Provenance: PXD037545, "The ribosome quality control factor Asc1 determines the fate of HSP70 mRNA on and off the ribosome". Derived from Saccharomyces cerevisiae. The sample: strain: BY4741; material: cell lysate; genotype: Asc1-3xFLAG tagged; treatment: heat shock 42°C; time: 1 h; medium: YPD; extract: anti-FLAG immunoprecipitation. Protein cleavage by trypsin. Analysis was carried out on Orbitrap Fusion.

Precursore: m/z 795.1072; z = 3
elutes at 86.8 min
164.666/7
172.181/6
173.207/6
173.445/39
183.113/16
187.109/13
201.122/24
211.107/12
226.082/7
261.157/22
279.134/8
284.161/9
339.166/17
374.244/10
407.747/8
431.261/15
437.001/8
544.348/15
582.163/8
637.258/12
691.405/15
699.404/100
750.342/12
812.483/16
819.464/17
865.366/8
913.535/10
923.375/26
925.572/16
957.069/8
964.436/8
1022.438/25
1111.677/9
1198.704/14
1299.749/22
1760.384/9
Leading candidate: EVQNSTLAQLTSK[Carboxymethyl]LIPEVINK - 75%; none of these - 25%
Identified fragments: 201.122: a(2); 211.107: b(2)-H2O; 261.157: y(2); 339.166: b(3)-H2O; 374.244: y(3); 699.404: y(6); 812.483: y(7); 913.535: y(16)++; 925.572: y(8); 1111.677: y(9); 1198.704: y(10); 1299.749: y(11)